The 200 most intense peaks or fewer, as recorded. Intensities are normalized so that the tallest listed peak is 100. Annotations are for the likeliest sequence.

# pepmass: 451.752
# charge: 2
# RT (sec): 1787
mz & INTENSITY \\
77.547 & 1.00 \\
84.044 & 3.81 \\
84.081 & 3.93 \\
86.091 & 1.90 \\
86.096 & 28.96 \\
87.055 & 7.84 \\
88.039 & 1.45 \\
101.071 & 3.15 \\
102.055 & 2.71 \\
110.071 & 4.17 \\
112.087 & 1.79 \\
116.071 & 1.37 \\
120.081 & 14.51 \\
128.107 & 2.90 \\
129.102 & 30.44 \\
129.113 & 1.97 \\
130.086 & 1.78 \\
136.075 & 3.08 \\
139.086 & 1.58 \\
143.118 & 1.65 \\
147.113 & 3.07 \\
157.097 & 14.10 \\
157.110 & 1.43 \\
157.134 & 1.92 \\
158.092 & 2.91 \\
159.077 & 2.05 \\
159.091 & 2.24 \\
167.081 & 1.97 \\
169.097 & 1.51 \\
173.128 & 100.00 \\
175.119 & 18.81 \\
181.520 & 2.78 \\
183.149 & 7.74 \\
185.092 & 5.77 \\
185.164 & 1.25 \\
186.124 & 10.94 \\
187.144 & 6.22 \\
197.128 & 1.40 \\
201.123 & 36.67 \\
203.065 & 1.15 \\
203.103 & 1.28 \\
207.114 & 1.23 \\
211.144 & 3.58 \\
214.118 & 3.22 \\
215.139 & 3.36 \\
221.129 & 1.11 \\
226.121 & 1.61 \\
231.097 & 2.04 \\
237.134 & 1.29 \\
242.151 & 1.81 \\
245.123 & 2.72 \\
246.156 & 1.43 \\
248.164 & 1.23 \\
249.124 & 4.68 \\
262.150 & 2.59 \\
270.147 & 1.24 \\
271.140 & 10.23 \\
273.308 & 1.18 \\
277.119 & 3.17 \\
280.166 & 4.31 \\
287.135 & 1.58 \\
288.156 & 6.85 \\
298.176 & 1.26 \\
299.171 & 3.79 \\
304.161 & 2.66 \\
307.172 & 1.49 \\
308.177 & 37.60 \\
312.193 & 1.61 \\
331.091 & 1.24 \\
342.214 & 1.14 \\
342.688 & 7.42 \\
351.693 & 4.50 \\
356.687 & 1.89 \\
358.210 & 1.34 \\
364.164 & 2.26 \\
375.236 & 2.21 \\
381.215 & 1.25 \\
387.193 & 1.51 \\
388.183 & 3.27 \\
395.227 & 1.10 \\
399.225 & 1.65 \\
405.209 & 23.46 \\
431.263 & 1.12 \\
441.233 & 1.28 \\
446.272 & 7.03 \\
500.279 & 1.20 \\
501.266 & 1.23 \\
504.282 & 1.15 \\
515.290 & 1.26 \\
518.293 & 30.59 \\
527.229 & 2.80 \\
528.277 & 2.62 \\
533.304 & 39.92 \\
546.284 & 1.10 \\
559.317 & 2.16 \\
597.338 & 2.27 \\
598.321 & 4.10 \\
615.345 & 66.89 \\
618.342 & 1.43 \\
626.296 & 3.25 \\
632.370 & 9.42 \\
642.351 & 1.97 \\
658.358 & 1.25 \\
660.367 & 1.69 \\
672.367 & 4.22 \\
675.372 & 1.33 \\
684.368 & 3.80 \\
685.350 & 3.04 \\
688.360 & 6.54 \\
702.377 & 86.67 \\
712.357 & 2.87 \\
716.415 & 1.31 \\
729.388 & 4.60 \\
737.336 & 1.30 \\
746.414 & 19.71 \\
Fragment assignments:
| m/z | ion |
|---|---|
| 175.119 | y1 |
| 304.161 | y2 |
| 405.209 | y3 |
| 518.293 | y4 |
| 615.345 | y5 |
| 308.177 | y5^2 |
| 702.377 | y6 |
| 351.693 | y6^2 |
| 201.123 | b2 |
| 288.156 | b3 |
| 158.092 | y1-NH3 |
| 287.135 | y2-NH3 |
| 388.183 | y3-NH3 |
| 500.279 | y4-H2O |
| 501.266 | y4-NH3 |
| 597.338 | y5-H2O |
| 598.321 | y5-NH3 |
| 299.171 | y5-H2O^2 |
| 684.368 | y6-H2O |
| 685.350 | y6-NH3 |
| 342.688 | y6-H2O^2 |
| 399.225 | y7-H2O^2 |
| 270.147 | b3-H2O |
| 173.128 | a2 |
| 157.097 | int(SP-CO) |
| 167.081 | int(SP-H2O) |
| 183.149 | int(PL-CO) |
| 185.092 | int(SP) |
| 187.144 | int(LT-CO) |
| 197.128 | int(LT-H2O) |
| 203.103 | int(TE-CO) |
| 211.144 | int(PL) |
| 215.139 | int(LT) |
| 231.097 | int(TE) |
| 280.166 | int(LSP-H2O) |
| 298.176 | int(LSP) |
| 312.193 | int(PLT) |
| 441.233 | int(PLTE) |
| 84.044 | immonium E-H2O |
| 86.096 | immonium L/I |
| 102.055 | immonium E |
| 112.087 | immonium R-NH3 |
| 129.113 | immonium R |
Leading candidate: SLSPLTER
Reliability: firm
Explained intensity: 66% | Bonds covered: 6 of 7 | Organism: Toxoplasma gondii | Precursor neutral mass: 901.489 Da

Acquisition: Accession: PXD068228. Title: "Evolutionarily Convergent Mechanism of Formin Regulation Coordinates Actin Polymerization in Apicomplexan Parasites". Sampled organism(s): Toxoplasma gondii ME49. Recorded for this sample: strain: ME49; extract: in-gel tryptic digest. Proteins were cut into peptides with trypsin. Data acquired on Orbitrap Eclipse.